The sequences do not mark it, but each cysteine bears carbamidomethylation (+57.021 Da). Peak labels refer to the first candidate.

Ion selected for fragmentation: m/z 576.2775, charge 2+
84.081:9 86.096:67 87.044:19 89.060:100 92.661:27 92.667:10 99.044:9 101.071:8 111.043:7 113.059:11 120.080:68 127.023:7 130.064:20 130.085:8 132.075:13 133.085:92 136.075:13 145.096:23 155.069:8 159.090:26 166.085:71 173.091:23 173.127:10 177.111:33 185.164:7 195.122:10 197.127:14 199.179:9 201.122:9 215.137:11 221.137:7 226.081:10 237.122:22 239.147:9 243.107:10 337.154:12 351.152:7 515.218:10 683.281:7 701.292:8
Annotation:
mz,ion
86.096,immonium L/I
101.071,immonium Q
120.080,immonium F
159.090,immonium W
166.085,y1
226.081,b2-NH3
237.122,y2
243.107,b2
515.218,b5
683.281,b6-H2O
701.292,b6
Ranking:
1. NQGNTWLTAF [0.99]
Chemical formula: C52H74N14O16
Calculated mass: 1150.5407 Da
Share of listed intensity explained: 37%
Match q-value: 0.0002
Specificity: one end was not made by the enzyme
Stretches of unproven order: N1-Q2, G3-T5, L7-T8

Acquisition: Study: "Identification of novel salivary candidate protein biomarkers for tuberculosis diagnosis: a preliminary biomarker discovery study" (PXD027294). Organism of origin: Homo sapiens. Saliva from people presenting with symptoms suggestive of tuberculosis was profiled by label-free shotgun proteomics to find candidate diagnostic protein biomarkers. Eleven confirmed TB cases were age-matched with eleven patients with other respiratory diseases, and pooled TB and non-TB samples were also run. Experimental condition: material: saliva. The digestion used trypsin. How were the spectra acquired? On Q Exactive, using HCD.